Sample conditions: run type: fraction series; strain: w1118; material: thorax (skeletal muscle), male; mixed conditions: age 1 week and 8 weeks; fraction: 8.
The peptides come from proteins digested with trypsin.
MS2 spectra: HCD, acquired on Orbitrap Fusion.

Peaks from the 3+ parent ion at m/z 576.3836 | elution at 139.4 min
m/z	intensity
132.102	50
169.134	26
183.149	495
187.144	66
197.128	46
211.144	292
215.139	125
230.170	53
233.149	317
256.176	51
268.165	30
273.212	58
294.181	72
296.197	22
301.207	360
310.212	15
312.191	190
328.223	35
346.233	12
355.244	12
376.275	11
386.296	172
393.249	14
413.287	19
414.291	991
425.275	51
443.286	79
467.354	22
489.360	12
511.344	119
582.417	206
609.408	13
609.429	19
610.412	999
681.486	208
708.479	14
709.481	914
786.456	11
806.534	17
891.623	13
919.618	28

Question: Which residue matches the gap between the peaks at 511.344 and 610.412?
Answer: The gap comes to 99.068. The residue that fits is valine (V), residue mass 99.068.

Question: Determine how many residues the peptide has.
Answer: Residues: 12.

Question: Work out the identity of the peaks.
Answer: y1 +K[TMT6plex] = 376.275, b1 +[TMT6plex]-A = 301.207, b2 +I = 414.291, b3 +P = 511.344, b4 +V = 610.412, b5 +V = 709.481, b6 +P = 806.534, b7 +I = 919.618, a1 = 273.212, a2 = 386.296, a4 = 582.417, a5 = 681.486, a7 = 891.623, PV-CO internal = 169.134, IP-CO internal = 183.149, IT-CO internal = 187.144, PV internal = 197.128, IP internal = 211.144, IT internal = 215.139, PIT-H2O internal = 294.181, PVV internal = 296.197, IPV internal = 310.212, PIT internal = 312.191, ITL internal = 328.223, PVVP internal = 393.249, PITL internal = 425.275, whole tag = 230.170

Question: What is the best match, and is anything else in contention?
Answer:
- [TMT6plex]-AIPVVPITLFAK[TMT6plex] (90%)